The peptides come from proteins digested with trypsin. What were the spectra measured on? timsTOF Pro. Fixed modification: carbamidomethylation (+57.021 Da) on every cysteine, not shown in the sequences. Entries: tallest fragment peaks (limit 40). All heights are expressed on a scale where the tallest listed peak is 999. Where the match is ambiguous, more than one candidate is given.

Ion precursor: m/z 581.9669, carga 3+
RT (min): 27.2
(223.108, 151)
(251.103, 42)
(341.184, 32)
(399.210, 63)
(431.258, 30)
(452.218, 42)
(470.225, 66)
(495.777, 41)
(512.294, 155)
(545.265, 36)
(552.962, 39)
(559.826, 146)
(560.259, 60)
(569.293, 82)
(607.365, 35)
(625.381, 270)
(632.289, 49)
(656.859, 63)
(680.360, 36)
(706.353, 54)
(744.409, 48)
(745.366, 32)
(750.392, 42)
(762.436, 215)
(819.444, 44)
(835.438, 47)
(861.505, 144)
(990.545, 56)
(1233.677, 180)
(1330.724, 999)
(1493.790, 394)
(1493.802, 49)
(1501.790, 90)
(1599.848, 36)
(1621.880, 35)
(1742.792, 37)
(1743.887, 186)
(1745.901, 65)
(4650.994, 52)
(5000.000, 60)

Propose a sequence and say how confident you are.
SYYPDKEVHIIHSR, confident

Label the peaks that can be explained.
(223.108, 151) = a2
(251.103, 42) = b2
(341.184, 32) = int PDK
(399.210, 63) = y3
(431.258, 30) = y7^2
(452.218, 42) = none
(470.225, 66) = int PDKE
(495.777, 41) = y8^2
(512.294, 155) = y4
(545.265, 36) = none
(552.962, 39) = none
(559.826, 146) = y9^2
(560.259, 60) = b9^2
(569.293, 82) = int PDKEV
(607.365, 35) = y5-H2O
(625.381, 270) = y5
(632.289, 49) = none
(656.859, 63) = y11-H2O^2
(680.360, 36) = none
(706.353, 54) = int PDKEVH
(744.409, 48) = none
(745.366, 32) = none
(750.392, 42) = none
(762.436, 215) = y6
(819.444, 44) = none
(835.438, 47) = none
(861.505, 144) = y7
(990.545, 56) = y8
(1233.677, 180) = y10
(1330.724, 999) = y11
(1493.790, 394) = y12
(1493.802, 49) = none
(1501.790, 90) = none
(1599.848, 36) = none
(1621.880, 35) = none
(1742.792, 37) = none
(1743.887, 186) = precursor
(1745.901, 65) = none
(4650.994, 52) = none
(5000.000, 60) = none

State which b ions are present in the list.
b2 and b9.

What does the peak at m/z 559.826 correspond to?
The peak at m/z 559.826 comes from y9^2, that is, the last 9 residues (KEVHIIHSR), charge 2+.

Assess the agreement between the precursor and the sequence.
Theoretical m/z 581.9653; mass error +2.8 ppm.